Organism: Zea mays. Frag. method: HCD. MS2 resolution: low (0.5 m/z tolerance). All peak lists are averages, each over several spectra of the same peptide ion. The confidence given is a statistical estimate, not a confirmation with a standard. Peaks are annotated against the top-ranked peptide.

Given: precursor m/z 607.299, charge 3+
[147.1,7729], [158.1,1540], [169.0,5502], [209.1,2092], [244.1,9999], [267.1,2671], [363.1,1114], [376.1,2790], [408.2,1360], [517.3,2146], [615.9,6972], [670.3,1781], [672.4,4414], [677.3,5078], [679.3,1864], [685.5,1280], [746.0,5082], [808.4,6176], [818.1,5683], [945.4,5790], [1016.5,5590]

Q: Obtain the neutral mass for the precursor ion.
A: Evaluating 3 × (m/z − 1.00728) gives 1818.875 Da.

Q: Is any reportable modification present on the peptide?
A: Yes. What should be reported: carbamidomethylation on C12.

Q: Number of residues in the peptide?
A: A total of 17 residues.

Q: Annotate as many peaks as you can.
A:
147.1 → y1 +K
517.3 → y5
677.3 → y6 +C(+57.02)
808.4 → y7 +M
945.4 → y8 +H
1016.5 → y9 +A
615.9 → y11++ +DV
746.0 → y13++ +LF
818.1 → y15++ +GS
169.0 → b2-NH3
158.1 → a2

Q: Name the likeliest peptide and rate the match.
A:
  ANGSLFDVAHMC(+57.02)GLSLK - 99%

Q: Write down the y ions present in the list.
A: y1, y5, y6, y7, y8, y9, y11, y13 and y15.

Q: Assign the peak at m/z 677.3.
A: The annotation at m/z 677.3 is y6, which stands for the last 6 residues (CGLSLK), charge 1+.